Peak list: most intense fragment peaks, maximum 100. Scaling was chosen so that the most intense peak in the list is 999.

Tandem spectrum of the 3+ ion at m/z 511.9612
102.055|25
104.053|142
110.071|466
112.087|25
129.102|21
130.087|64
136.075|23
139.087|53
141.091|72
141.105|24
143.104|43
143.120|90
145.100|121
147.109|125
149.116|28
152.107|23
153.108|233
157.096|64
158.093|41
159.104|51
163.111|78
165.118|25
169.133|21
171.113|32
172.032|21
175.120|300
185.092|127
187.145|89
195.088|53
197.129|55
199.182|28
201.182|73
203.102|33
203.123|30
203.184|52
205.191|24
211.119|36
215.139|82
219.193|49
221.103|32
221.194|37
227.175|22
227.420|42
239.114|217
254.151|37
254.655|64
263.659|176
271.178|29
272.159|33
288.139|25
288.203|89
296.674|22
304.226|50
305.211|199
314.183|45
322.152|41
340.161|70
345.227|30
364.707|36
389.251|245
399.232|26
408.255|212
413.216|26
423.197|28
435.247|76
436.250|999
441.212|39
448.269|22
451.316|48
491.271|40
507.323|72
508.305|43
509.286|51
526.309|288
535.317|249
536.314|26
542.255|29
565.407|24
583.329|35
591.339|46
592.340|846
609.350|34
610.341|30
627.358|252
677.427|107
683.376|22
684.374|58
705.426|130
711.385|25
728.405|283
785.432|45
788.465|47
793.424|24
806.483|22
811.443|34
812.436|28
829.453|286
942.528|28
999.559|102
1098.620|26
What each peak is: {"y1": 175.120, "y2": 288.203, "y3": 389.251, "y4": 526.309, "y4^2": 263.659, "y5": 627.358, "y5^2": 314.183, "y6": 728.405, "y6^2": 364.707, "y7": 829.453, "y8": 942.528, "y9": 999.559, "y10": 1098.620, "b1": 436.250, "b2": 535.317, "b3": 592.340, "b4": 705.426, "y1-NH3": 158.093, "y2-NH3": 271.178, "y4-NH3": 509.286, "y4-H2O^2": 254.655, "y5-H2O": 609.350, "y6-NH3": 711.385, "y7-H2O": 811.443, "b5-H2O": 788.465, "a1": 408.255, "a2": 507.323, "VG-CO internal": 129.102, "GL-CO internal": 143.120, "VG internal": 157.096, "GL internal": 171.113, "TT-H2O internal": 185.092, "LT-CO internal": 187.145, "LT-H2O internal": 197.129, "TT internal": 203.102, "TH-CO internal": 211.119, "LT internal": 215.139, "TH-H2O internal": 221.103, "TH internal": 239.114, "GLT-H2O internal": 254.151, "GLT internal": 272.159, "TTH-H2O internal": 322.152, "TTH internal": 340.161, "TTTH internal": 441.212, "Imm-M": 104.053, "Imm-H": 110.071, "Imm-R-NH3": 112.087, "tag ion": 305.211}
Leading candidate: [+304.2054]-MVGLTTTHTLR - 0.99
Monoisotopic mass: 1532.8652 Da | Mass error: -2.2 ppm | Share of listed intensity explained: 74% | Cleavages seen: 10 of 10 | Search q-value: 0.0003 | Source protein: EPM2A interacting protein 1 (EPM2AIP1, A0A452DST6) | Species: Capra hircus | Observed mass: 1532.862 Da

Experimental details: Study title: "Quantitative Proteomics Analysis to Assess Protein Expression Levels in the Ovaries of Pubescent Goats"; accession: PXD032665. This sample is of Capra hircus origin. Experimental condition: strain: Anhui white goat; material: ovary; itraq mix: prepubertal and pubertal ovaries. Proteins were proteolysed with trypsin. Analysis was carried out on Q Exactive HF.